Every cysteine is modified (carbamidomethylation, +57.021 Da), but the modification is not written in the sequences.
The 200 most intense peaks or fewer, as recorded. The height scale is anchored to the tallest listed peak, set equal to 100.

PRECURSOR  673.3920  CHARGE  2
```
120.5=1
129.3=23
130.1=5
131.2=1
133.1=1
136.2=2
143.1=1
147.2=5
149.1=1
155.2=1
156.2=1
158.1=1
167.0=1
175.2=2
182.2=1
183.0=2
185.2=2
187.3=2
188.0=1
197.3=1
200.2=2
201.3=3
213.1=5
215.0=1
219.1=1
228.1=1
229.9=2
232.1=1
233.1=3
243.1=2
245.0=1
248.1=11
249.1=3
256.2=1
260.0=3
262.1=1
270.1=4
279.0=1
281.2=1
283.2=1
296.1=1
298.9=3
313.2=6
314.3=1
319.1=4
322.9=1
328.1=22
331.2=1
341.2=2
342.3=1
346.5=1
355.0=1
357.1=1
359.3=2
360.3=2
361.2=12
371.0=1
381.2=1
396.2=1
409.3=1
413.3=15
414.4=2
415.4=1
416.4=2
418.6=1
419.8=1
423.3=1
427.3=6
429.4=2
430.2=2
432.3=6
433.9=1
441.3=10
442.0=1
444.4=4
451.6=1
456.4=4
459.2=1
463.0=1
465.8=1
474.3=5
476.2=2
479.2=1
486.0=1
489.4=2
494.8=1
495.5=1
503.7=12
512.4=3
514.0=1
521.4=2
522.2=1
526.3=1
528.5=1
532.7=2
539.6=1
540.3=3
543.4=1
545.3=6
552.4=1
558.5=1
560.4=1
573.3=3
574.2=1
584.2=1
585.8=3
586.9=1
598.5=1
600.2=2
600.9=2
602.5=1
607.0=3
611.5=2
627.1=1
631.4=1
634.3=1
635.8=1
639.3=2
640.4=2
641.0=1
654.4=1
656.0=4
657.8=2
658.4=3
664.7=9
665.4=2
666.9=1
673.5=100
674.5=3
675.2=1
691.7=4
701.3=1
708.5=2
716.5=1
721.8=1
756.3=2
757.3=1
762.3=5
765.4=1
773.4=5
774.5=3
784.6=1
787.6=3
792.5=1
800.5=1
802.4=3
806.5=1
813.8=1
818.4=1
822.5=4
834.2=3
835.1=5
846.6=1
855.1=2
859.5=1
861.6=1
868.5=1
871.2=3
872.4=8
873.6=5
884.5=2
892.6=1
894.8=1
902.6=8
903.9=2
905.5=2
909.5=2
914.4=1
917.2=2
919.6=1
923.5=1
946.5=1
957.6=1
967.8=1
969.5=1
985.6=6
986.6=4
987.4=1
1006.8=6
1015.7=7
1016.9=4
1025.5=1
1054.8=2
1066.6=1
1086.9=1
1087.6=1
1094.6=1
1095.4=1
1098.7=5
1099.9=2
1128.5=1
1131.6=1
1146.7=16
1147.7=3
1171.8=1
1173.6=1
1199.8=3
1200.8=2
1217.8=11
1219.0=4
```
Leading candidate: KAMLEDIAILTK
Confidence in the match: 99%
Error: +0.6 ppm | Share of listed intensity explained: 30% | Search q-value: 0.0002 | Observed mass: 1344.769 Da
Fragment assignments: y1-H2O = 129.3; y10 = 1146.7; y3 = 361.2; y11 = 1217.8; y2 = 248.1; prec-H2O++ = 664.7; y8 = 902.6; b8 = 872.4; y9 = 1015.7; b3-H2O = 313.2; b9 = 985.6; b4-NH3 = 427.3; y7 = 773.4; b10 = 1098.7; y1 = 147.2; b8 13C = 873.6; y4 = 474.3; y11 13C = 1219.0; y4-H2O = 456.4; b9 13C = 986.6; b4 = 444.4; y10 13C = 1147.7; b5 = 573.3; b11 = 1199.8; y7 13C = 774.5; y6 = 658.4; a4 = 416.4; b2 = 200.2; b11 13C = 1200.8; b5 13C = 574.2; b2-H2O = 182.2; b3 = 331.2

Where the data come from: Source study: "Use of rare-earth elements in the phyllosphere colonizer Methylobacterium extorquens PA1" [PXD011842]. The material is from Methylorubrum extorquens PA1. Recorded for this sample: strain: PA1; material: bacterial cells. The protease here was trypsin. For these measurements the instrument was Orbitrap Fusion and fragmentation was done by HCD. Fragments were measured at unit resolution, so match them within 0.5 m/z.